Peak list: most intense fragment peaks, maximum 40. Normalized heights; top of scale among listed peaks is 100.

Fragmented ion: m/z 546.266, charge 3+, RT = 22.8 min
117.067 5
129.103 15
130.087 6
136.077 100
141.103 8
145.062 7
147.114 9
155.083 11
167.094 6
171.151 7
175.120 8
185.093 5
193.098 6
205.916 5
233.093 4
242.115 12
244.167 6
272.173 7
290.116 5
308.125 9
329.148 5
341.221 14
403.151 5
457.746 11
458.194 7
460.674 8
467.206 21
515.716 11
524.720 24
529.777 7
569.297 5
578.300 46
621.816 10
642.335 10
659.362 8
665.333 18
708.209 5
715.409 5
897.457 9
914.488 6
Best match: SGYSSPGSPGTPGSRSR
Match probability: 99%
Other candidates: nothing close
Mods: none
Formula: C66H105N23O26
Monoisotopic mass: 1635.7601 Da
Cleavages seen: 8 of 16
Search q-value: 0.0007
Species: Homo sapiens
Measured neutral mass: 1635.776 Da
Peak assignments:
117.067 5 a2
129.103 15 none
130.087 6 none
136.077 100 imm Y
141.103 8 none
145.062 7 b2
147.114 9 none
155.083 11 int. PG
167.094 6 none
171.151 7 none
175.120 8 y1
185.093 5 int. SP
193.098 6 none
205.916 5 none
233.093 4 none
242.115 12 int. SPG
244.167 6 none
272.173 7 none
290.116 5 b3-H2O
308.125 9 b3
329.148 5 int. SSPG
341.221 14 none
403.151 5 none
457.746 11 y9^2
458.194 7 none
460.674 8 none
467.206 21 none
515.716 11 none
524.720 24 none
529.777 7 y11^2
569.297 5 y12-H2O^2
578.300 46 y12^2
621.816 10 y13^2
642.335 10 y6-NH3
659.362 8 y6
665.333 18 y14^2
708.209 5 none
715.409 5 none
897.457 9 y9-NH3
914.488 6 y9

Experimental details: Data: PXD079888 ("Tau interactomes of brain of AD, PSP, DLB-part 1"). The specimen is from Homo sapiens. Misfolded tau aggregates were immunoprecipitated from postmortem brain of patients with Alzheimer's disease, progressive supranuclear palsy and dementia with Lewy bodies to compare disease-specific tau interactomes. PBS-soluble and sarkosyl-soluble brain fractions were pulled down with the misfolded-tau antibody T18 and quantified by label-free LC-MS/MS, with each sample injected twice. The sample: material: postmortem brain; clinical group: progressive supranuclear palsy; treatment: pull-down with T18 anti-misfolded tau antibody. Enzyme used for proteolysis: trypsin. Spectra were acquired by HCD fragmentation; the instrument was Q Exactive.